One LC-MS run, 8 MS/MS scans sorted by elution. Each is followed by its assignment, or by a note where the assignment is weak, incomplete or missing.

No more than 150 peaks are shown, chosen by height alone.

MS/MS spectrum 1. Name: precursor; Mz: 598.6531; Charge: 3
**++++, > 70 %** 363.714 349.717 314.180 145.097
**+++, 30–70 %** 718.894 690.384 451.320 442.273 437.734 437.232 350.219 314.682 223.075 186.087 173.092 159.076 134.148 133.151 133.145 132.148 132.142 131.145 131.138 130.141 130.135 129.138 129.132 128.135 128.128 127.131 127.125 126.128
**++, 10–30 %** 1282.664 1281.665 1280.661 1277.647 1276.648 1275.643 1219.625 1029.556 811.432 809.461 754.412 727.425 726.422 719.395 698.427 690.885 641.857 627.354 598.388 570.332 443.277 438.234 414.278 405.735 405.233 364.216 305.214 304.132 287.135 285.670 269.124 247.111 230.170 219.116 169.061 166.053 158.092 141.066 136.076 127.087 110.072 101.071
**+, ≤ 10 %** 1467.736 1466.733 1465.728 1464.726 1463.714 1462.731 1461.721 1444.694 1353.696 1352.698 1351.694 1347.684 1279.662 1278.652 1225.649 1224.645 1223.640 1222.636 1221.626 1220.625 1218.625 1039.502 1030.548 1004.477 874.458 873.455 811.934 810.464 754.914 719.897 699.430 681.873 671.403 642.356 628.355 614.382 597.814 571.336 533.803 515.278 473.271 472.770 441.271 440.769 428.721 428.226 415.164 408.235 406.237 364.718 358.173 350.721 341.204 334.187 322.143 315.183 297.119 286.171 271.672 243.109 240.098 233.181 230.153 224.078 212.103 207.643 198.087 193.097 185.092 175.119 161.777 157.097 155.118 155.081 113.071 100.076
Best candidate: TANAGPPRPSSSGYK(+304.21)
Confidence in the match: high, 99%
Monoisotopic mass: 1792.9393 Da
Intensity explained: 48%
From protein: Zinc finger protein 185 (ZNF185, O15231)
Species: Homo sapiens
Explained peaks: tag reporter 126.128 | tag reporter 127.125 | tag reporter 127.131 | tag reporter 128.128 | tag reporter 128.135 | tag reporter 129.132 | tag reporter 129.138 | tag reporter 130.135 | tag reporter 130.141 | tag reporter 131.138 | tag reporter 131.145 | tag reporter 132.142 | tag reporter 132.148 | tag reporter 133.145 | tag reporter 133.151 | tag reporter 134.148 | imm Y 136.076 | a2+ 145.097 | b2-H2O+ 155.081 | b2+ 173.092 | internal-NAG 243.109 | b3-H2O+ 269.124 | b3+ 287.135 | cleaved tag 305.214 | b4+ 358.173 | internal-GPPR 408.235 | internal-RPSS 428.226 | y1+ 451.320 | y7++ 515.278 | y2+ 614.382 | y9++ 641.857 | y9++ M+1 642.356 | y3+ 671.403 | y10-NH3++ 681.873 | y10++ 690.384 | y10++ M+1 690.885 | y11++ 718.894 | y11++ M+1 719.395 | y11++ M+2 719.897 | y12++ 754.412 | y12++ M+1 754.914 | y13++ 811.432 | y13++ M+1 811.934 | y7+ 1029.556

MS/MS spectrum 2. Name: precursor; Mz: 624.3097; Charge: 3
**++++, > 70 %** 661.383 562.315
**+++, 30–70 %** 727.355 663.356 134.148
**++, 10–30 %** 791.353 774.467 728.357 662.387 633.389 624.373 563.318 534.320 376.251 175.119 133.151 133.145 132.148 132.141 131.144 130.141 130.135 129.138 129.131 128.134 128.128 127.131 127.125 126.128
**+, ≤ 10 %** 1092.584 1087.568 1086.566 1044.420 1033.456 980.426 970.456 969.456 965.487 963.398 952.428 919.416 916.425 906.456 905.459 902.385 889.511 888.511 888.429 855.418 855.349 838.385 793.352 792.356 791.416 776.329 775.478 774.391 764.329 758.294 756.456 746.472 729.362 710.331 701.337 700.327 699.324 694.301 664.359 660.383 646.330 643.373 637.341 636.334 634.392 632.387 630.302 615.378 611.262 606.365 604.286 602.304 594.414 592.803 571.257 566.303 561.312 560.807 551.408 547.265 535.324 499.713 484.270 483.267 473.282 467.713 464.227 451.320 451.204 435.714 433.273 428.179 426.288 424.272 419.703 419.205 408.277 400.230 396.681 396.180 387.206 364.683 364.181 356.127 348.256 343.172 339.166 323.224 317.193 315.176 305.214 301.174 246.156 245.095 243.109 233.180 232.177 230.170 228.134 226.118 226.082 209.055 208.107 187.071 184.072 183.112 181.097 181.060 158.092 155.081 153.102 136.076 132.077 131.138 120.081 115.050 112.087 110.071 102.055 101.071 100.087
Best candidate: (+304.21)-AGEVINQPM(+15.99)MM(+31.99)AAR
Confidence in the match: low, 40%
Alternatives: (+304.21)-AGEVINQPM(+15.99)M(+31.99)MAAR [very low, 35%]; (+304.21)-AGEVINQPMM(+31.99)M(+15.99)AAR [very low, 15%]
Same sequence; the site is what is uncertain.
From protein: Vinculin (VCL, P18206)
Species: Homo sapiens
Explained peaks (first sequence): imm Q 101.071 | imm E 102.055 | imm R-NH3 112.087 | tag reporter 126.128 | tag reporter 127.125 | tag reporter 127.131 | tag reporter 128.128 | tag reporter 128.134 | tag reporter 129.131 | tag reporter 129.138 | tag reporter 130.135 | tag reporter 130.141 | tag reporter 131.138 | tag reporter 131.144 | tag reporter 132.141 | tag reporter 132.148 | tag reporter 133.145 | tag reporter 133.151 | tag reporter 134.148 | y1-NH3+ 158.092 | y1+ 175.119 | internal-GE 187.071 | internal-QP 226.118 | internal-IN 228.134 | internal-NQ 243.109 | internal-PM(+15.99) 245.095 | y2+ 246.156 | cleaved tag 305.214 | y3+ 317.193 | a1+ 348.256 | b1+ 376.251 | y7-CH4SO++ 396.180 | y7-CH4SO++ M+1 396.681 | y7++ 428.179 | b2+ 433.273 | a3+ 534.320 | a3+ M+1 535.324 | b3+ 562.315 | b3+ M+1 563.318 | y5+ 611.262 | a4+ 633.389 | a4+ M+1 634.392 | b4-H2O+ 643.373 | b4+ 661.383 | b4+ M+1 662.387 | y6-CH4SO+ 694.301 | a5+ 746.472 | b5-H2O+ 756.456 | y6+ 758.294 | b5+ 774.467 | y7-CH4SO+ 791.353 | y7-CH4SO+ M+1 792.356 | y7-CH4SO+ M+2 793.352 | y7+ 855.349 | b6+ 888.511 | b6+ M+1 889.511 | y8-CH4SO+ 919.416 | y9-CH4SO+ 1033.456

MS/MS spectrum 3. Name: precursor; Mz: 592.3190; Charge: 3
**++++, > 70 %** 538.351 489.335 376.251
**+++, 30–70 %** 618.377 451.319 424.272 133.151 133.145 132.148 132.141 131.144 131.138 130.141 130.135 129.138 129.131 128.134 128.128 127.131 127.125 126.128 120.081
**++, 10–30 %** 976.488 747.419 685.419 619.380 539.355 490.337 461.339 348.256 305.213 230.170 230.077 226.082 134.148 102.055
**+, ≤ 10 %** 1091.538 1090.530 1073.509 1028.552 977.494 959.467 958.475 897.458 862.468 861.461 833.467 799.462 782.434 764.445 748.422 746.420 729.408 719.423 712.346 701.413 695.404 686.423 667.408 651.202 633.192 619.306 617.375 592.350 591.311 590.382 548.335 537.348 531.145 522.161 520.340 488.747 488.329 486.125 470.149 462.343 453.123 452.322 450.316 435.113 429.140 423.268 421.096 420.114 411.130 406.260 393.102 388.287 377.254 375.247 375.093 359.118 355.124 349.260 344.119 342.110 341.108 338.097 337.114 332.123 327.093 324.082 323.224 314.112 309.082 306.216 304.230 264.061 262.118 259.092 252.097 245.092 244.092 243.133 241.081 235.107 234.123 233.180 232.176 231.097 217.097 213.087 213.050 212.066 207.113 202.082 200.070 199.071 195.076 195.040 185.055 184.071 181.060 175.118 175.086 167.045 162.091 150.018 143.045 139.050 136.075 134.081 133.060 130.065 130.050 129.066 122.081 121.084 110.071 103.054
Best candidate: (+304.21)-AIEENN(+0.98)NFSK(+304.21)
Confidence in the match: medium, 70%
Alternatives: (+304.21)-ALEENN(+0.98)NFSK(+304.21) [very low, 25%]
The sequence fits with Ile and with Leu.
Explained peaks (first sequence): imm E 102.055 | imm F 120.081 | imm F M+1 121.084 | tag reporter 126.128 | tag reporter 127.125 | tag reporter 127.131 | tag reporter 128.128 | tag reporter 128.134 | tag reporter 129.131 | tag reporter 129.138 | tag reporter 130.135 | tag reporter 130.141 | tag reporter 131.138 | tag reporter 131.144 | tag reporter 132.141 | tag reporter 132.148 | tag reporter 133.145 | tag reporter 133.151 | tag reporter 134.148 | internal-NN(+0.98)-CO 202.082 | internal-FS-CO 207.113 | internal-FS-H2O 217.097 | internal-EN-H2O 226.082 | internal-NN(+0.98) 230.077 | internal-EE-CO 231.097 | internal-NF-CO 234.123 | internal-FS 235.107 | internal-EE-H2O 241.081 | internal-IE 243.133 | internal-EN 244.092 | internal-EE 259.092 | internal-NF 262.118 | cleaved tag 305.213 | cleaved tag M+1 306.216 | internal-ENN(+0.98)-H2O 341.108 | internal-ENN(+0.98)-H2O M+1 342.110 | internal-NN(+0.98)N 344.119 | a1+ 348.256 | a1+ M+1 349.260 | internal-ENN(+0.98) 359.118 | b1+ 376.251 | b1+ M+1 377.254 | y1+ 451.319 | y1+ M+1 452.322 | a2+ 461.339 | a2+ M+1 462.343 | b2+ 489.335 | b2+ M+1 490.337 | y2-H2O+ 520.340 | y2+ 538.351 | y2+ M+1 539.355 | a3+ 590.382 | b3+ 618.377 | b3+ M+1 619.380 | y3-H2O+ 667.408 | y3+ 685.419 | y3+ M+1 686.423 | a4+ 719.423 | b4-H2O+ 729.408 | b4+ 747.419 | b4+ M+1 748.422 | y4-NH3+ 782.434 | y4+ 799.462 | a5+ 833.467 | b5+ 861.461 | b5+ M+1 862.468 | y5-NH3+ 897.458 | b6-H2O+ 958.475 | b6-NH3+ 959.467 | b6+ 976.488 | b6+ M+1 977.494 | b7-NH3+ 1073.509 | b7+ 1090.530 | b7+ M+1 1091.538

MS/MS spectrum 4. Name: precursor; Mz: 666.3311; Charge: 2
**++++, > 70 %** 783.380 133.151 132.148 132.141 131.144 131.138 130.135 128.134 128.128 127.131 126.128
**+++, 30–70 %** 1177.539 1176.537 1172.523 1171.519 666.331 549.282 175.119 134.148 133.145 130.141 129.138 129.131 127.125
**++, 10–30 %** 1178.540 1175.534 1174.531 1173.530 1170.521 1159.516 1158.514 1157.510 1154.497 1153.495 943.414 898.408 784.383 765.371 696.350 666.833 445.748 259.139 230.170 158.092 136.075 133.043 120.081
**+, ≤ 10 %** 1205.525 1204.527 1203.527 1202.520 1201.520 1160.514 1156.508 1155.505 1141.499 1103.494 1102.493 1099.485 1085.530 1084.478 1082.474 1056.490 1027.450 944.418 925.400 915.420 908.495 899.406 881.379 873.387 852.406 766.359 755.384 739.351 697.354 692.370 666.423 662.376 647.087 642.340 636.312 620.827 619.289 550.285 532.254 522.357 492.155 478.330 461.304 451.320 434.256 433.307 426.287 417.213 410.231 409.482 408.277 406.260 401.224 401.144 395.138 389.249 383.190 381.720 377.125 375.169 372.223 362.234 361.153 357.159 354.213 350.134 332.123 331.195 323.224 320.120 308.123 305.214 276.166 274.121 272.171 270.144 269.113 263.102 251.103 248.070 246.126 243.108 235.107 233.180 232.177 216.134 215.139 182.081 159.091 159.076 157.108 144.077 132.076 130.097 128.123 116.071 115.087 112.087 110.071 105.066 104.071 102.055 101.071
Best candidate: (+304.21)-EN(+0.98)FSC(+57.02)LTR
Confidence in the match: high, 98%
Monoisotopic mass: 1330.6512 Da
Intensity explained: 74%
From protein: Malate dehydrogenase, cytoplasmic (MDH1, P40925)
Species: Homo sapiens
Explained peaks: imm E 102.055 | imm R-NH3 112.087 | imm F 120.081 | tag reporter 126.128 | tag reporter 127.125 | tag reporter 127.131 | tag reporter 128.123 | tag reporter 128.128 | tag reporter 128.134 | tag reporter 129.131 | tag reporter 129.138 | tag reporter 130.135 | tag reporter 130.141 | tag reporter 131.138 | tag reporter 131.144 | tag reporter 132.141 | tag reporter 132.148 | imm C(cam) 133.043 | tag reporter 133.145 | tag reporter 133.151 | tag reporter 134.148 | y1-H2O+ 157.108 | y1-NH3+ 158.092 | y1+ 175.119 | internal-LT 215.139 | internal-FS 235.107 | internal-C(+57.02)L-CO 246.126 | internal-SC(+57.02) 248.070 | y2-NH3+ 259.139 | internal-N(+0.98)F 263.102 | internal-C(+57.02)L 274.121 | y2+ 276.166 | cleaved tag 305.214 | internal-N(+0.98)FS-H2O 332.123 | internal-N(+0.98)FS 350.134 | internal-C(+57.02)LT-H2O 357.159 | internal-SC(+57.02)L 361.153 | y3-NH3+ 372.223 | internal-C(+57.02)LT 375.169 | internal-FSC(+57.02)-H2O 377.125 | y6-H2O++ 383.190 | y3+ 389.249 | internal-FSC(+57.02) 395.138 | a1+ 406.260 | b1+ 434.256 | b2-NH3+ 532.254 | b2+ 549.282 | b2+ M+1 550.285 | y5-NH3+ 619.289 | y5+ 636.312 | precursor++ 666.331 | precursor++ M+1 666.833 | b3+ 696.350 | b3+ M+1 697.354 | a4+ 755.384 | b4-H2O+ 765.371 | b4-NH3+ 766.359 | b4+ 783.380 | b4+ M+1 784.383 | y7-NH3+ 881.379 | y7+ 898.408 | y7+ M+1 899.406 | a5+ 915.420 | b5-H2O+ 925.400 | b5+ 943.414 | b5+ M+1 944.418 | b6+ 1056.490

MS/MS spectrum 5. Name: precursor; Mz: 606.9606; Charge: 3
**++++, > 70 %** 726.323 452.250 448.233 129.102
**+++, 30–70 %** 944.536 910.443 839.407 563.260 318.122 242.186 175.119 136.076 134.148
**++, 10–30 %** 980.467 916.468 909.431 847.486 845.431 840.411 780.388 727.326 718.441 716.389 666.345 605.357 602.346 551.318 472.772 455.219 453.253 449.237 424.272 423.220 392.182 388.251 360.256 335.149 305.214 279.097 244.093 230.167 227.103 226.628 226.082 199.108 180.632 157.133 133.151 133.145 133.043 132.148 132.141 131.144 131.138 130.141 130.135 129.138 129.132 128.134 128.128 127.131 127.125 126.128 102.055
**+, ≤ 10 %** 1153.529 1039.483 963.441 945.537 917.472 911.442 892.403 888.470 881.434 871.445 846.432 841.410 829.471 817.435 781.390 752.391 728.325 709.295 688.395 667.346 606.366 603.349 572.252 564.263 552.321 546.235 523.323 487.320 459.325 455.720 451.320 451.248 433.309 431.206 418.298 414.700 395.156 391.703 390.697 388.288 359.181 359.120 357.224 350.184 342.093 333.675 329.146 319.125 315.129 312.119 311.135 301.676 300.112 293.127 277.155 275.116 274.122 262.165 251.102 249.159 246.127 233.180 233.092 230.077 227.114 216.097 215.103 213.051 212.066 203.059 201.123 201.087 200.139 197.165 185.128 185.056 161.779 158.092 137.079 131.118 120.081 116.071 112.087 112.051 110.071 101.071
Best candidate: (+304.21)-GM(+31.99)PTGEAMVAFESR
Confidence in the match: very low, 35%
Explained peaks: imm E 102.055 | imm R-NH3 112.087 | imm F 120.081 | tag reporter 126.128 | tag reporter 127.125 | tag reporter 127.131 | tag reporter 128.128 | tag reporter 128.134 | tag reporter 129.132 | tag reporter 129.138 | tag reporter 130.135 | tag reporter 130.141 | tag reporter 131.138 | tag reporter 131.144 | tag reporter 132.141 | tag reporter 132.148 | tag reporter 133.145 | tag reporter 133.151 | tag reporter 134.148 | y1-NH3+ 158.092 | y1+ 175.119 | cleaved tag 305.214 | a5+ 752.391 | b5+ 780.388 | b5+ M+1 781.390 | y7+ 839.407 | y7+ M+1 840.411 | y7+ M+2 841.410 | a6+ 881.434 | b6+ 909.431 | y8+ 910.443 | y8+ M+1 911.442 | b7+ 980.467 | y9+ 1039.483

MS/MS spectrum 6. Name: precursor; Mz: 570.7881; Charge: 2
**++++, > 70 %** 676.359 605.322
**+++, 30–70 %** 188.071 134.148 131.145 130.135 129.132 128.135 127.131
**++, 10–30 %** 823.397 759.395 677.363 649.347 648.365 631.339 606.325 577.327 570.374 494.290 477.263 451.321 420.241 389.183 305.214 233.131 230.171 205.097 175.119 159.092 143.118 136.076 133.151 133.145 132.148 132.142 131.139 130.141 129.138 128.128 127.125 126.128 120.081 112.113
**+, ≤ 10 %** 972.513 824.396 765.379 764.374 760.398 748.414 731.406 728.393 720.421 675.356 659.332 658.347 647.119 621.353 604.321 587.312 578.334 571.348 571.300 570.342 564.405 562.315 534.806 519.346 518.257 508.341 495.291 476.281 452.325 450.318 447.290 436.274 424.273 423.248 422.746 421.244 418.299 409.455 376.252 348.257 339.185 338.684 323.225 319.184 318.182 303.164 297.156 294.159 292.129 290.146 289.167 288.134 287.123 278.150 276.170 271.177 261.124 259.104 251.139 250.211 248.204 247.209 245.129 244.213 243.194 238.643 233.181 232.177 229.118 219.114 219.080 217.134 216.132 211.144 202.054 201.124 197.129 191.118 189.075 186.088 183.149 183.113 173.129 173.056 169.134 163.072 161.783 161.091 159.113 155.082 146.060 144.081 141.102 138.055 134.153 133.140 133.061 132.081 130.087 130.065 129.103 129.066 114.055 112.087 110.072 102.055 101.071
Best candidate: (+304.21)-DGQAM(+15.99)LW
Confidence in the match: high, 99%
Monoisotopic mass: 1139.5606 Da
Intensity explained: 60%
From protein: Small ribosomal subunit protein RACK1 (RACK1, P63244)
Species: Homo sapiens
Explained peaks: imm Q 101.071 | tag reporter 126.128 | tag reporter 127.125 | tag reporter 127.131 | tag reporter 128.128 | tag reporter 128.135 | tag reporter 129.132 | tag reporter 129.138 | tag reporter 130.135 | tag reporter 130.141 | tag reporter 131.139 | tag reporter 131.145 | tag reporter 132.142 | tag reporter 132.148 | tag reporter 133.140 | tag reporter 133.145 | tag reporter 133.151 | tag reporter 134.148 | tag reporter 134.153 | imm W 159.092 | y1+ 205.097 | cleaved tag 305.214 | y2+ 318.182 | y2+ M+1 319.184 | b1+ 420.241 | b1+ M+1 421.244 | b2+ 477.263 | a3+ 577.327 | a3+ M+1 578.334 | b3-H2O+ 587.312 | b3+ 605.322 | b3+ M+1 606.325 | a4+ 648.365 | b4-H2O+ 658.347 | b4-NH3+ 659.332 | b4+ 676.359 | b4+ M+1 677.363 | b5-CH4SO+ 759.395 | b5-CH4SO+ M+1 760.398 | b5+ 823.397 | b5+ M+1 824.396

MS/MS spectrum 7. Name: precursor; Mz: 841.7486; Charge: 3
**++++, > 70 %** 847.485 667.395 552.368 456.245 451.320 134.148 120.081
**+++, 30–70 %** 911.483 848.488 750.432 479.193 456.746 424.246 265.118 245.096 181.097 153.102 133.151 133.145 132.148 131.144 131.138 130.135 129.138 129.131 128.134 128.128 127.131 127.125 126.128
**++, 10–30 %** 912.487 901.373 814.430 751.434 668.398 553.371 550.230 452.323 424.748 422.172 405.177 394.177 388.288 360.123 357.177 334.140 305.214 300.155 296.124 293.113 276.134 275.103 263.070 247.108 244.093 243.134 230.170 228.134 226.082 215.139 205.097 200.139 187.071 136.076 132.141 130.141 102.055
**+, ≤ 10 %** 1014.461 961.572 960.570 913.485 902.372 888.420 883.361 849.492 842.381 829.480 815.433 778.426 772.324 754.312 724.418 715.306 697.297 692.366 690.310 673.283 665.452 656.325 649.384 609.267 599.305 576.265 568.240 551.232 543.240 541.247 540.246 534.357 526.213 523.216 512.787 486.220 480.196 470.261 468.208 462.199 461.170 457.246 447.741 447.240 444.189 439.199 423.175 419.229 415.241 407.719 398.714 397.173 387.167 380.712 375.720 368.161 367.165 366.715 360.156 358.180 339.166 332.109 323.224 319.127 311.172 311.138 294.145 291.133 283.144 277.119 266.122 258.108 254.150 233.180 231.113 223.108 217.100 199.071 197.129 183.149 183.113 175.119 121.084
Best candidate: EYFGAFGEIENIELPM(+15.99)DTK(+304.21)
Confidence in the match: high, 99%
Monoisotopic mass: 2522.2211 Da
Intensity explained: 86%
From protein: Heterogeneous nuclear ribonucleoprotein D-like (HNRNPDL, O14979)
Species: Homo sapiens
Explained peaks: a1+ 102.055 | imm F 120.081 | imm F M+1 121.084 | tag reporter 126.128 | tag reporter 127.125 | tag reporter 127.131 | tag reporter 128.128 | tag reporter 128.134 | tag reporter 129.131 | tag reporter 129.138 | tag reporter 130.135 | tag reporter 130.141 | tag reporter 131.138 | tag reporter 131.144 | tag reporter 132.141 | tag reporter 132.148 | tag reporter 133.145 | tag reporter 133.151 | tag reporter 134.148 | imm Y 136.076 | internal-GE 187.071 | internal-NI-CO 200.139 | internal-FG 205.097 | internal-EI-CO 215.139 | internal-PM(+15.99)-CO 217.100 | internal-EN-H2O 226.082 | internal-NI 228.134 | internal-EI 243.134 | internal-EN 244.093 | internal-PM(+15.99) 245.096 | internal-M(+15.99)D 263.070 | a2+ 265.118 | a2+ M+1 266.122 | b2-H2O+ 275.103 | internal-FGA 276.134 | internal-YF-CO 283.144 | b2+ 293.113 | internal-GEI 300.155 | cleaved tag 305.214 | internal-YF 311.138 | internal-FGE 334.140 | internal-IEN-H2O 339.166 | internal-IEN 357.177 | internal-LPM(+15.99) 358.180 | internal-PM(+15.99)D 360.123 | internal-YFG 368.161 | y4-CH4SO++ 375.720 | y4-H2O++ 398.714 | internal-AFGE 405.177 | y4++ 407.719 | b3-H2O+ 422.172 | b3-H2O+ M+1 423.175 | y5-CH4SO++ 424.246 | y5-CH4SO++ M+1 424.748 | internal-YFGA 439.199 | y5-H2O++ 447.240 | y5-H2O++ M+1 447.741 | y1+ 451.320 | y1+ M+1 452.323 | y5++ 456.245 | y5++ M+1 456.746 | y5++ M+2 457.246 | internal-PM(+15.99)DT 461.170 | internal-IENI 470.261 | b4-H2O+ 479.193 | b4-H2O+ M+1 480.196 | internal-EIEN 486.220 | y6++ 512.787 | y2-H2O+ 534.357 | a5+ 540.246 | a5+ M+1 541.247 | b5-H2O+ 550.230 | b5-H2O+ M+1 551.232 | y2+ 552.368 | y2+ M+1 553.371 | b5+ 568.240 | y3-H2O+ 649.384 | y3+ 667.395 | y3+ M+1 668.398 | b6-H2O+ 697.297 | b6+ 715.306 | y4-CH4SO+ 750.432 | y4-CH4SO+ M+1 751.434 | b7-H2O+ 754.312 | b7+ 772.324 | y4+ 814.430 | y4+ M+1 815.433 | y5-CH4SO+ 847.485 | y5-CH4SO+ M+1 848.488 | y5-CH4SO+ M+2 849.492 | b8-H2O+ 883.361 | b8+ 901.373 | b8+ M+1 902.372 | y5+ 911.483 | y5+ M+1 912.487 | y5+ M+2 913.485 | y6-CH4SO+ 960.570 | y6-CH4SO+ M+1 961.572 | b9+ 1014.461

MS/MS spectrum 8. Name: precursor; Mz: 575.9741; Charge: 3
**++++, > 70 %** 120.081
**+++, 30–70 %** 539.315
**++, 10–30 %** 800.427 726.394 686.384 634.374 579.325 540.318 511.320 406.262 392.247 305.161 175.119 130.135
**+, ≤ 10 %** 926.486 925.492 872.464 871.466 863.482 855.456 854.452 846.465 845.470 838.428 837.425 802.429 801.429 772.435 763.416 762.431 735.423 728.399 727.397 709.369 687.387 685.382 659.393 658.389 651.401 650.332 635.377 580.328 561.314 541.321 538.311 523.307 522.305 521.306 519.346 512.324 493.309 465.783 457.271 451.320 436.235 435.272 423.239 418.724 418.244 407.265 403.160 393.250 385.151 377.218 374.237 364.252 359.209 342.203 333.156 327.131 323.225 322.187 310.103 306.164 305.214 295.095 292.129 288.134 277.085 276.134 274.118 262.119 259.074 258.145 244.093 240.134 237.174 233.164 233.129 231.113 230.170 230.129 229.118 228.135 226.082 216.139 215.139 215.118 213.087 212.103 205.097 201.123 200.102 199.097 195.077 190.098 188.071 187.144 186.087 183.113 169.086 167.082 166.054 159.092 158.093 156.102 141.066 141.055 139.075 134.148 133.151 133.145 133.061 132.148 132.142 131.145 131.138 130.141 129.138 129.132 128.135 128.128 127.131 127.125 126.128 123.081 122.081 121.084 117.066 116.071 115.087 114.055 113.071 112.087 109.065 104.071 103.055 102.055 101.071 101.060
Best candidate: (+304.21)-SFFNAQFGSLFR with an M+1 precursor
Confidence in the match: high, 99%
Monoisotopic mass: 1723.9007 Da
Intensity explained: 72%
From protein: 5'-nucleotidase domain-containing protein 3 (NT5DC3, Q86UY8)
Species: Homo sapiens
Explained peaks: imm Q 101.071 | imm R-NH3 112.087 | imm F 120.081 | imm F M+1 121.084 | tag reporter 126.128 | tag reporter 127.125 | tag reporter 127.131 | tag reporter 128.128 | tag reporter 128.135 | tag reporter 129.132 | tag reporter 129.138 | tag reporter 130.135 | tag reporter 130.141 | tag reporter 131.138 | tag reporter 131.145 | tag reporter 132.142 | tag reporter 132.148 | tag reporter 133.145 | tag reporter 133.151 | tag reporter 134.148 | y1-NH3+ 158.093 | y1+ 175.119 | internal-SL-H2O 183.113 | internal-NA 186.087 | internal-AQ 200.102 | internal-SL 201.123 | internal-FG 205.097 | internal-GSL-H2O 240.134 | internal-GSL 258.145 | internal-FN 262.119 | internal-FGS-H2O 274.118 | internal-QF 276.134 | internal-FGS 292.129 | y2-NH3+ 305.161 | cleaved tag 305.214 | y2-NH3+ M+1 306.164 | y2+ 322.187 | internal-FNA 333.156 | a1+ 364.252 | b1+ 392.247 | b1+ M+1 393.250 | y3-NH3+ 418.244 | y7-H2O++ 418.724 | y3+ 435.272 | a2+ 511.320 | a2+ M+1 512.324 | b2-H2O+ 521.306 | b2-H2O+ M+1 522.305 | b2-H2O+ M+2 523.307 | b2+ 539.315 | b2+ M+1 540.318 | b2+ M+2 541.321 | y5-H2O+ 561.314 | y5+ 579.325 | y5+ M+1 580.328 | a3+ 658.389 | a3+ M+1 659.393 | b3+ 686.384 | b3+ M+1 687.387 | y6-NH3+ 709.369 | y6+ 726.394 | y6+ M+1 727.397 | y6+ M+2 728.399 | a4+ 772.435 | b4+ 800.427 | b4+ M+1 801.429 | b4+ M+2 802.429 | y7-NH3+ 837.425 | y7-NH3+ M+1 838.428 | y7+ 854.452 | y7+ M+1 855.456 | b5+ 871.466 | b5+ M+1 872.464 | y8+ 925.492

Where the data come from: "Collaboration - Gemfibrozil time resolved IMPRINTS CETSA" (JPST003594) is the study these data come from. The specimen is from Homo sapiens. Conditions of this sample: strain: PC3; fraction: 5. Digestion: trypsin. Measured on Q Exactive (HCD).